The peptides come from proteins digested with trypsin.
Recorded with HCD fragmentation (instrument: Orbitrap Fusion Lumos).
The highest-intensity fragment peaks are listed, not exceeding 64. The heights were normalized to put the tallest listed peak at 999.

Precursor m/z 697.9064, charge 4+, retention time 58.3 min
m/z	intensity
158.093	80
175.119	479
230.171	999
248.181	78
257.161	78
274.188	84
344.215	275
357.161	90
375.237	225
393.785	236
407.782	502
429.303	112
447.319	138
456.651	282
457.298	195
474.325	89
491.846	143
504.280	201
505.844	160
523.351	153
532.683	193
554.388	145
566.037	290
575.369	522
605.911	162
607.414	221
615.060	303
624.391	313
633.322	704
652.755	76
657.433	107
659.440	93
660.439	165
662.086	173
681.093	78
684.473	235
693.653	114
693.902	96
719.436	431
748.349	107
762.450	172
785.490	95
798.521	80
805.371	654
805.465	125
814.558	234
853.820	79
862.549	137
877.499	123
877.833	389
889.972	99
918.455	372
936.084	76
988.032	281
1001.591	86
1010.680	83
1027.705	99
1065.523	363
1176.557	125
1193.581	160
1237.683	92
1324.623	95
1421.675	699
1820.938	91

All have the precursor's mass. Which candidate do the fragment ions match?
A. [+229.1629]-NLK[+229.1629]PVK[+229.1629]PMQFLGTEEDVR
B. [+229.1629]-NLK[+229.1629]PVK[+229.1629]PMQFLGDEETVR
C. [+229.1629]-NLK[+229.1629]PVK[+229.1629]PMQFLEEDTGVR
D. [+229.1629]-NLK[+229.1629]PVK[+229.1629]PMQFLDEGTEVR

Candidate B. Matches among the b and y ions: 27 for A, 33 for B, 25 for C and 27 for D.

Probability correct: 0.99
What each peak is:
* 158.093 = y1-NH3
* 175.119 = y1
* 230.171 = intact tag
* 257.161 = y2-NH3
* 274.188 = y2
* 344.215 = b1
* 357.161 = int PMQ
* 375.237 = y3
* 407.782 = b3²⁺
* 429.303 = a2
* 456.651 = b6³⁺
* 457.298 = b2
* 504.280 = y4
* 505.844 = b5²⁺
* 532.683 = b8³⁺
* 554.388 = int K[+229.1629]PV
* 575.369 = b9³⁺
* 624.391 = b10³⁺
* 633.322 = y5
* 662.086 = b11³⁺
* 681.093 = b12³⁺
* 684.473 = b6²⁺
* 693.653 = precursor-NH3⁴⁺
* 693.902 = precursor-NH3⁴⁺ isotope
* 719.436 = b13³⁺
* 748.349 = y6
* 762.450 = b14³⁺
* 798.521 = b8²⁺
* 805.371 = y7
* 805.465 = b15³⁺
* 814.558 = b3
* 862.549 = b9²⁺
* 889.972 = y13²⁺
* 918.455 = y8
* 936.084 = b10²⁺
* 988.032 = y15²⁺
* 1010.680 = b5
* 1065.523 = y9
* 1176.557 = y10-NH3
* 1193.581 = y10
* 1324.623 = y11
* 1421.675 = y12